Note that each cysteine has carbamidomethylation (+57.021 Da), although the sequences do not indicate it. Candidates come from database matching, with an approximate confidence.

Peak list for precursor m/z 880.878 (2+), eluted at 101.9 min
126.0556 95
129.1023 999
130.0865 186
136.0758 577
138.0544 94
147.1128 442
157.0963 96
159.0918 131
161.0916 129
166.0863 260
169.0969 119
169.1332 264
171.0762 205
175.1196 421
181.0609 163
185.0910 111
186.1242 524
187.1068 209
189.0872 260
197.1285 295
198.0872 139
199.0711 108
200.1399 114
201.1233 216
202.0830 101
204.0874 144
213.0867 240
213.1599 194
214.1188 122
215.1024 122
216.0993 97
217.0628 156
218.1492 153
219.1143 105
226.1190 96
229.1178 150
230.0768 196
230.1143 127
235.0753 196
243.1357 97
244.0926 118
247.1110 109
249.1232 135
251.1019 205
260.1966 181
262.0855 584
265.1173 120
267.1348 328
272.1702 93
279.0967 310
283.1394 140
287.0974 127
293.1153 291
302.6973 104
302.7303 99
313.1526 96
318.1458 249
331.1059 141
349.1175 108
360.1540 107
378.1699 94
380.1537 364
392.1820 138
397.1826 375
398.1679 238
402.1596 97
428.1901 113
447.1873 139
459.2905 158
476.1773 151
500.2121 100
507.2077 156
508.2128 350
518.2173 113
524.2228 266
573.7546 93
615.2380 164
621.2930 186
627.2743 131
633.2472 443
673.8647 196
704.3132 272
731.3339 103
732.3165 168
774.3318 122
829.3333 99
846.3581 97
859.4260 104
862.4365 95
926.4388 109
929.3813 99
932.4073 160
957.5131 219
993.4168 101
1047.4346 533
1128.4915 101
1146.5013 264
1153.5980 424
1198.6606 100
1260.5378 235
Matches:
- DNGKPDFSADVNM[+15.9949]STF (prob. 0.99)
Modified residues: oxidation on M13
Molecular formula: C74H109N19O29S
Calculated mass: 1759.7359 Da
Share of listed intensity explained: 26%
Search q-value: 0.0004
Protein match: RRM domain-containing protein (hrpr-1, Q9NLD1)
Protein positions: 596-611
Protein's organism: Caenorhabditis elegans
Order not shown by the fragments: D1-N2, K4-D6, S8-A9, M13-S14
Assignments: y(1) (166.0863) | y(2) (267.1348) | y(5) (615.2380) | y(7) (829.3333) | b(2) (230.0768) | b(3) (287.0974) | b(6) (627.2743) | b(7) (774.3318) | b(9) (932.4073) | b(10) (1047.4346) | b(10)++ (524.2228) | b(11) (1146.5013) | b(11)++ (573.7546) | b(12) (1260.5378) | y(2)-H2O (249.1232) | b(4)-H2O (397.1826) | b(4)-NH3 (398.1679) | b(11)-H2O (1128.4915) | a(2) (202.0830) | int(NM[+15.9949]S-H2O) (331.1059) | int(NM[+15.9949]S) (349.1175) | int(PDF) (360.1540) | int(PDFS) (447.1873) | int(DVNM[+15.9949]) (476.1773) | int(PDFSAD) (633.2472)

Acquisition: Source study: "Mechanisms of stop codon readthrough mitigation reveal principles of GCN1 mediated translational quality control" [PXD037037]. Species listed for the study: Caenorhabditis elegans and Homo sapiens. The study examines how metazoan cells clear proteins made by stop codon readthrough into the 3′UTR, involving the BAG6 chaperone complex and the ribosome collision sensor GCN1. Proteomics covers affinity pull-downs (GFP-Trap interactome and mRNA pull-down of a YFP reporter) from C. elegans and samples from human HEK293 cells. Enzyme: trypsin. For these measurements the instrument was Q Exactive HF and fragmentation was done by HCD.